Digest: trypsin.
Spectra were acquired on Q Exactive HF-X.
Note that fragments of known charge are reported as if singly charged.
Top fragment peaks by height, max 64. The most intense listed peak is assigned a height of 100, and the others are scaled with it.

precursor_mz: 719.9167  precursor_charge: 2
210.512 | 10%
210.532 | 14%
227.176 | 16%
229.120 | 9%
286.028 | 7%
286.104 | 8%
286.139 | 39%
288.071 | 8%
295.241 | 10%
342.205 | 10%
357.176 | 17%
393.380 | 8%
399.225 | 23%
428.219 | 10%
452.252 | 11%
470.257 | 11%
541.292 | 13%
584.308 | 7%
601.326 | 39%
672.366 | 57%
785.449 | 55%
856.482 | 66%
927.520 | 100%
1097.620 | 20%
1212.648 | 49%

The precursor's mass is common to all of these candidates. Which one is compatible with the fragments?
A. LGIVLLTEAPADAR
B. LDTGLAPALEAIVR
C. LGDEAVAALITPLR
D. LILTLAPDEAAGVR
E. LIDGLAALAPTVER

E; LIDGLAALAPTVER.

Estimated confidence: 0.99
Annotation:
mz,ion
927.520,y9
856.482,y8
672.366,y6
785.449,y7
1212.648,y12
601.326,y5
286.139,internal IDG
399.225,b4
1097.620,y11
357.176,internal DGLA
227.176,b2
342.205,b3
584.308,y5-NH3